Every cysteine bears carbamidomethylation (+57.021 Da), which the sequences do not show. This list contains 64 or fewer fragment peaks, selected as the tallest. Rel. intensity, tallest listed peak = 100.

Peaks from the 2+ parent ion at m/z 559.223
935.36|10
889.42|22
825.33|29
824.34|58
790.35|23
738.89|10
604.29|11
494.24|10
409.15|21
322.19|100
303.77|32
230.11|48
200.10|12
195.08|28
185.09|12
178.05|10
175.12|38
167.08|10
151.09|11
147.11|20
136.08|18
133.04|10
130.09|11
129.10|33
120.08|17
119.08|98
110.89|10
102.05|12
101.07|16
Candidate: TQSCM(ox)GDFR, almost certain, 99%
PTMs: oxidation on M5; Calculated mass: 1116.4328 Da; Source protein: Protein clueless (clu, A1ZAB5); Location: 1280-1288; Residues whose order the peaks leave open: T1-Q2, S3-M5, G6-D7
Fragment assignments: 101.07 is imm. Q | 120.08 is imm. F | 133.04 is imm. C(cam) | 175.12 is y1+ | 230.11 is b2+ | 322.19 is y2+ | 494.24 is y4+ | 824.34 is y7-CH4SO+

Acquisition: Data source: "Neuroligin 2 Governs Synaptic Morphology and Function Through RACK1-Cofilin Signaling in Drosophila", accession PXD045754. Organism(s): Drosophila melanogaster. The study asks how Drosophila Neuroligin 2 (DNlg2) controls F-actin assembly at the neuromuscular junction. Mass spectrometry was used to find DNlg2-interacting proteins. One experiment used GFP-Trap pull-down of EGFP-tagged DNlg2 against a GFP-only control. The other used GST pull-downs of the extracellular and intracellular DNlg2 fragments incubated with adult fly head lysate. Recorded for this sample: extract: affinity pull-down. Protease for the digest: trypsin. The spectra come from Q Exactive, and fragmentation was by HCD.